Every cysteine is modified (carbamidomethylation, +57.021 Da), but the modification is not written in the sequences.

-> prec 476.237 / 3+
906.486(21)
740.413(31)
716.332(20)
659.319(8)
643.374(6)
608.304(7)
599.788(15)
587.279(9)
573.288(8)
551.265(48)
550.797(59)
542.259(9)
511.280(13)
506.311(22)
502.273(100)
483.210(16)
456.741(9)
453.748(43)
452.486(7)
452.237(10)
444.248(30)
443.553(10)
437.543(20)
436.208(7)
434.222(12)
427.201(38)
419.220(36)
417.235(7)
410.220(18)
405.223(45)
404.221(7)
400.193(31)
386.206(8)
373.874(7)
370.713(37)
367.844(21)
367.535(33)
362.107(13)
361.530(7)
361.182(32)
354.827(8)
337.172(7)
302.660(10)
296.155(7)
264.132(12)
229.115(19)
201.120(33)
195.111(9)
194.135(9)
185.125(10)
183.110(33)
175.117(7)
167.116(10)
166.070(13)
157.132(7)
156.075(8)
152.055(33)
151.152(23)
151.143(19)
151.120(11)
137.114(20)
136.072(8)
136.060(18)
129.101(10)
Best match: LDPPPS(+79.97)PHANR(+10.01)K(+8.01) [0.99]
Mods: phosphorylation on S6, a heavy SILAC label on R11 and a heavy SILAC label on K12
Chemical formula: C46[13C]12H94N13[15N]6O20P
Theoretical neutral mass: 1425.6885 Da
Taxon: Homo sapiens
Observed mass: 1425.689 Da
Stretches of unproven order: L1-D2, P4-S6, A9-K12
Annotation: y1-H2O 137.114, internal-PP-CO 167.116, internal-PP 195.111, a2 201.120, b2 229.115, internal-PPS(+79.97) 362.107, y9^3 367.844, y6^2 370.713, y10^3 400.193, y8-H3PO4^2 453.748, y4 506.311, y9-H2O^2 542.259, y10-H3PO4^2 550.797, y9^2 551.265, y10^2 599.788, y11-H3PO4^2 608.304, y5 643.374, y6 740.413, y8-H3PO4 906.486

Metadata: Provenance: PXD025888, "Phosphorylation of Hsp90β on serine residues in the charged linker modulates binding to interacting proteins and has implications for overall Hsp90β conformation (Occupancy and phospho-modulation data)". The analysed material came from Homo sapiens. Spectra were acquired on Orbitrap Fusion.